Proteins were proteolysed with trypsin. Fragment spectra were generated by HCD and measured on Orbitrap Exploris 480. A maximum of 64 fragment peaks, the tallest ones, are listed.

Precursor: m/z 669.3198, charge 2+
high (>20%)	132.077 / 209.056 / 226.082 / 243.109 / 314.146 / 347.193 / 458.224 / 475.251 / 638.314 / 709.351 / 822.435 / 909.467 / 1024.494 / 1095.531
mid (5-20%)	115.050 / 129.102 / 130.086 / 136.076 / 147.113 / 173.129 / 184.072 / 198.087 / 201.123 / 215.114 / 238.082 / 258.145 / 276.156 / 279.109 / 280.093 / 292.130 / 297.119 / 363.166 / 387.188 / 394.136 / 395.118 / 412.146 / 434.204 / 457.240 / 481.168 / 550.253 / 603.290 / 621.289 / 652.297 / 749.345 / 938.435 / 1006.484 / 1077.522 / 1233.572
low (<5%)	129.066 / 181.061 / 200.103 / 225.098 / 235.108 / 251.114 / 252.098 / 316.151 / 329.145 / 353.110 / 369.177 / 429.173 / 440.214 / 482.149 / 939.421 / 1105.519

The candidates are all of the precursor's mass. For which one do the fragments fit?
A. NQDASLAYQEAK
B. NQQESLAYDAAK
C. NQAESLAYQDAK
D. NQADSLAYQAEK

Answer: D
Match counts for b and y ions: 10 for A, 4 for B, 5 for C and 13 for D.

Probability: 0.99
What each peak is:
147.113	y1
276.156	y2
347.193	y3
475.251	y4
638.314	y5
709.351	y6
822.435	y7
909.467	y8
1024.494	y9
1095.531	y10
243.109	b2
314.146	b3
429.173	b4
129.102	y1-H2O
130.086	y1-NH3
258.145	y2-H2O
457.240	y4-H2O
458.224	y4-NH3
621.289	y5-NH3
1006.484	y9-H2O
1077.522	y10-H2O
603.290	y11-H2O++
225.098	b2-H2O
226.082	b2-NH3
297.119	b3-NH3
412.146	b4-NH3
215.114	a2
173.129	int(SL-CO)
200.103	int(QA)
201.123	int(SL)
235.108	int(AY)
292.130	int(YQ)
316.151	int(DSL)
329.145	int(QAE)
363.166	int(AYQ)
387.188	int(ADSL)
434.204	int(AYQA)
136.076	imm. Y